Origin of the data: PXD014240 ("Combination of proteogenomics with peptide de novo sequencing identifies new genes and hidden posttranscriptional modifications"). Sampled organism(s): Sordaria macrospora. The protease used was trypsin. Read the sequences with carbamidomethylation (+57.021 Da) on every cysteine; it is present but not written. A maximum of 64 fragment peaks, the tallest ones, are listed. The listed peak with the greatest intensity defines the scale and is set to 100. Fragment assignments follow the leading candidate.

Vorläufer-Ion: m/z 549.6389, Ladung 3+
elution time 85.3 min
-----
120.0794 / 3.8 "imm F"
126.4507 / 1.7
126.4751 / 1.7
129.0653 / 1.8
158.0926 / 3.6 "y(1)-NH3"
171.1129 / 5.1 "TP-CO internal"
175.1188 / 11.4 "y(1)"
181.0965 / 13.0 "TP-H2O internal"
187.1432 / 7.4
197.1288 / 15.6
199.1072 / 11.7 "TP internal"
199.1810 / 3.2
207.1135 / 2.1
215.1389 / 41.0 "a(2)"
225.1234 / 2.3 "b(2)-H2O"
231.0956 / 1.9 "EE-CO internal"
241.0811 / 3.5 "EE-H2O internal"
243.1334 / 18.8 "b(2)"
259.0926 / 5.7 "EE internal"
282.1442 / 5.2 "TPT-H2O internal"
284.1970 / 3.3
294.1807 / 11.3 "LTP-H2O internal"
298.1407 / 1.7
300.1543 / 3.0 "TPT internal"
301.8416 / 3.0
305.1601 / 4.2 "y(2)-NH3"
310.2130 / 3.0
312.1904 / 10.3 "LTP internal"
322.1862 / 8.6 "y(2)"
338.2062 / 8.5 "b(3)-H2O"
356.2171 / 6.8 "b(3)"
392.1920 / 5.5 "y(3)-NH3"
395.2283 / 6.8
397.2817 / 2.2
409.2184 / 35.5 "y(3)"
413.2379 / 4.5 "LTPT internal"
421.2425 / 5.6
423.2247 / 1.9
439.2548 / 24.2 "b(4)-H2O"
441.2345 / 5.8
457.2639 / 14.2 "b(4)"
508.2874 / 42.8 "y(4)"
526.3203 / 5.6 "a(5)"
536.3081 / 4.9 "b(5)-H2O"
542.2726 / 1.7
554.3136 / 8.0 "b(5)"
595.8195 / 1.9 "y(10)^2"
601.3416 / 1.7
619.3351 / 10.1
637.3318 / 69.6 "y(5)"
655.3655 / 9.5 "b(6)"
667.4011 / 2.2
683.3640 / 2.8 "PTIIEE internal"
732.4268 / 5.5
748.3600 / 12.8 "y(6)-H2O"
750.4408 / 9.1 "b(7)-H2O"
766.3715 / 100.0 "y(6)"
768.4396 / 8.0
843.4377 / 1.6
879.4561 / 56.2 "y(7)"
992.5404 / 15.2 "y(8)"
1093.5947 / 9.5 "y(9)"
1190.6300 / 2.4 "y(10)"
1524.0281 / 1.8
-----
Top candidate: EILTPTIIEEVSFR, near certain, 99%
PTMs: none
Chemical formula: C75H123N17O24
Mass error: +1.3 ppm
Matched intensity: 86%
Backbone bonds with an ion: 12 of 13
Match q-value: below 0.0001
Protein's organism: Sordaria macrospora
Precursor neutral mass: 1645.895 Da